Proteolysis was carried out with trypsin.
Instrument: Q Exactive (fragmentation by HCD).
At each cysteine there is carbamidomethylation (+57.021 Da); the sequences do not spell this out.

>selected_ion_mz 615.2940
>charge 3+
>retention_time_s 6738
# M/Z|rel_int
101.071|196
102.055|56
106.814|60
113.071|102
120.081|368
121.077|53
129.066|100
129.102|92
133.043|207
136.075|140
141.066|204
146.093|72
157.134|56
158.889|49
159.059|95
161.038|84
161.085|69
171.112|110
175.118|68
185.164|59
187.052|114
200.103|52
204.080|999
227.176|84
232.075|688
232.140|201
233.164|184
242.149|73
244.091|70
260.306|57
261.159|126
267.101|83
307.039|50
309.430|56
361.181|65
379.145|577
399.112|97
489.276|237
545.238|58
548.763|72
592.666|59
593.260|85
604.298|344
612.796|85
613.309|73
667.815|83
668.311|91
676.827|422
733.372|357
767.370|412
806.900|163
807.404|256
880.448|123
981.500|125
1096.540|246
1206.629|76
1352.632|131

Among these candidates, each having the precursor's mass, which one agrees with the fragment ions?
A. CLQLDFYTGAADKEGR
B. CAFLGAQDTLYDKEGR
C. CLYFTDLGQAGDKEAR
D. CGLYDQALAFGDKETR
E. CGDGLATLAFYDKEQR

B, sequence CAFLGAQDTLYDKEGR. b and y ions matched to peaks: 5 for A, 17 for B, 1 for C, 1 for D and 1 for E.

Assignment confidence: very strong
Fragment matches: y1 = 175.12; y2 = 232.14; y3 = 361.18; y4 = 489.28; y5 = 604.30; y6 = 767.37; y7 = 880.45; y8 = 981.50; y9 = 1096.54; y9²⁺ = 548.76; y10²⁺ = 612.80; y12 = 1352.63; y12²⁺ = 676.83; y13²⁺ = 733.37; y14²⁺ = 806.90; b2 = 232.08; b3 = 379.15; y12-H2O²⁺ = 667.82; y12-NH3²⁺ = 668.31; a1 = 133.04; a2 = 204.08; internal GA = 129.07; internal LG = 171.11; internal AQ = 200.10; internal FL-CO = 233.16; internal LGA = 242.15; internal QD = 244.09; internal FL = 261.16; imm Q = 101.07; imm E = 102.06; imm F = 120.08; imm Y = 136.08; y14²⁺ iso1 = 807.40